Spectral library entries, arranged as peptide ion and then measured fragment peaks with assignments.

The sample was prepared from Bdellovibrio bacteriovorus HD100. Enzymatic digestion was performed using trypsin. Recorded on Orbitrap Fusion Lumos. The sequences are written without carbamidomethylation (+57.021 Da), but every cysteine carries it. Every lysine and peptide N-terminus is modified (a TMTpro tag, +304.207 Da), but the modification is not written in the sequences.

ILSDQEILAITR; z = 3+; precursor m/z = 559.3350
226.815:1.000,
226.831:0.544,
678.344:0.537,
531.381:0.489 "b2",
573.370:0.481 "y5",
677.344:0.460,
777.416:0.331,
418.297:0.314 "b1",
460.288:0.273 "y4",
905.472:0.268,
686.457:0.266 "y6",
120.081:0.245,
774.432:0.239,
733.440:0.235 "b4",
792.443:0.206,
547.341:0.191,
664.309:0.177,
990.544:0.159 "b6",
815.500:0.154 "y7",
434.257:0.152,
776.415:0.135,
861.502:0.135 "b5",
620.359:0.124,
606.305:0.115,
259.140:0.111 "y2-17",
767.425:0.107,
175.119:0.104 "y1",
389.251:0.099 "y3",
451.318:0.088,
213.087:0.087,
705.404:0.084,
887.506:0.080,
305.216:0.076 "intact tag",
215.139:0.074,
254.892:0.073,
467.998:0.070,
604.360:0.069,
518.303:0.067,
319.642:0.067,
253.046:0.067,
737.210:0.066,
167.081:0.065,
186.323:0.063
Conf.: very high, 99%

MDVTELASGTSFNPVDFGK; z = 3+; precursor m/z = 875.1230
226.826:1.000,
880.438:0.774 "b5",
508.341:0.687 "y2",
622.317:0.640,
966.555:0.620 "y6",
451.319:0.573 "y1",
770.435:0.567 "y4",
655.408:0.454 "y3",
721.387:0.446,
993.524:0.404 "b6",
1064.562:0.371 "b7",
431.718:0.296,
491.278:0.265,
433.273:0.260,
497.265:0.254,
226.811:0.248,
650.350:0.222 "b3",
1186.694:0.215,
1073.614:0.200,
367.197:0.193,
312.155:0.181 "PVD internal",
784.455:0.177,
551.281:0.176 "b2",
564.404:0.172,
675.400:0.169,
774.469:0.164,
1594.985:0.163,
483.783:0.162 "y6^2+",
230.170:0.158,
751.398:0.155 "b4",
1002.581:0.139,
305.214:0.132 "intact tag",
1593.982:0.127,
532.786:0.124,
1588.961:0.123,
1151.595:0.122 "b8",
1591.965:0.121,
976.635:0.119,
546.358:0.112,
436.256:0.106 "b1",
420.241:0.106,
748.531:0.097,
877.568:0.095,
1080.600:0.089 "y7",
677.489:0.088,
680.838:0.088,
595.805:0.087,
693.392:0.084,
594.325:0.083,
713.415:0.083,
1590.955:0.082,
870.510:0.081 "y5 M+1",
869.501:0.080 "y5",
655.343:0.080,
1133.591:0.080 "b8-18",
1299.789:0.078,
745.312:0.078,
897.537:0.077,
1520.941:0.076,
1293.771:0.071,
388.287:0.070,
376.203:0.069,
1209.619:0.068,
733.382:0.068 "b4-18"
Conf.: very high, 99%

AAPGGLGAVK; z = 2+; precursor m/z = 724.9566
447.288:1.000 "b2",
1002.624:0.961 "y8",
376.251:0.808 "b1",
451.319:0.513 "y1",
1293.786:0.389,
678.446:0.371 "y4",
1289.771:0.314,
1291.780:0.308,
1287.772:0.297,
1073.660:0.287 "y9",
550.387:0.272 "y2",
899.525:0.237 "b8",
998.593:0.227 "b9",
230.170:0.175,
226.816:0.173,
658.382:0.150 "b5",
621.424:0.144 "y3",
348.256:0.143 "a1",
771.465:0.142 "b6",
419.293:0.141 "a2",
305.214:0.133 "intact tag",
905.570:0.114 "y7",
453.245:0.106 "PGGLGA internal",
848.555:0.104 "y6",
828.487:0.101 "b7",
552.313:0.093,
844.496:0.092,
1219.740:0.089,
1144.692:0.087,
501.816:0.074 "y8^2+",
743.474:0.071 "a6",
715.954:0.065 "precursor-18^2+",
841.489:0.058,
226.832:0.058,
601.363:0.057 "b4",
846.501:0.055,
791.530:0.055 "y5",
871.531:0.053 "a8",
843.487:0.053,
425.249:0.050,
401.214:0.047,
773.464:0.045,
524.319:0.044,
446.285:0.042,
984.615:0.036,
388.288:0.034,
915.540:0.032,
623.349:0.032,
233.179:0.031,
232.177:0.031,
698.416:0.031,
1216.744:0.030,
537.335:0.029 "y9^2+",
325.186:0.028 "PGGL internal",
382.207:0.026 "PGGLG internal",
375.249:0.026,
297.191:0.025,
917.536:0.025,
912.527:0.024,
610.376:0.024,
914.527:0.024,
1319.778:0.023,
414.749:0.021,
970.597:0.020 "a9"
Conf.: very high, 99%

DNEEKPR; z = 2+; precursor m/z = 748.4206
731.370:1.000,
476.282:0.361,
1334.702:0.316,
1336.698:0.260,
1340.719:0.239,
730.387:0.211,
226.829:0.209,
739.907:0.193 "precursor-17^2+",
175.119:0.192 "y1",
1076.601:0.145 "y6",
226.813:0.144,
704.371:0.143,
714.342:0.107,
688.362:0.086,
704.471:0.084 "y3",
556.272:0.076,
659.334:0.067,
420.240:0.062 "b1",
1266.666:0.059,
273.121:0.056,
538.804:0.052 "y6^2+",
288.204:0.050,
713.356:0.050,
833.515:0.048 "y4",
1317.676:0.048,
546.290:0.047,
1323.698:0.046,
670.362:0.044,
271.176:0.043,
459.255:0.043,
574.281:0.039,
528.276:0.035,
425.179:0.035,
592.292:0.034,
477.027:0.031,
360.151:0.031,
272.171:0.030 "y2",
230.170:0.028,
663.326:0.026 "b3",
612.836:0.024 "b5^2+",
245.126:0.024,
911.359:0.023,
1480.013:0.021,
461.199:0.021,
578.874:0.021,
441.243:0.021,
473.268:0.020 "y5-17^2+",
538.260:0.020,
633.837:0.019
Conf.: high, 95%

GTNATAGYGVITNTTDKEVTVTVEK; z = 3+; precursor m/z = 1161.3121
226.825:1.000,
2981.920:0.194,
226.810:0.152,
780.476:0.116 "y4",
451.321:0.107 "y1",
820.443:0.090 "b6",
580.359:0.085 "y2",
821.510:0.084 "y9^2+ M+1",
980.593:0.080 "y6",
1661.902:0.079,
749.411:0.078 "b5",
1155.633:0.078 "precursor-17^3+",
1309.717:0.077 "b11",
1146.970:0.069,
1155.952:0.066,
821.007:0.064 "y9^2+",
679.438:0.061 "y3",
1202.632:0.058,
1402.762:0.054,
1516.292:0.053 "b24^2+",
1087.617:0.053,
648.358:0.052 "b4",
878.518:0.051 "y10^2+",
1654.885:0.050,
3107.594:0.049,
1097.558:0.048 "b9",
2098.294:0.045,
882.956:0.044,
233.107:0.043,
539.673:0.041,
278.167:0.039,
305.211:0.037 "intact tag",
323.221:0.037
Conf.: very high, 99%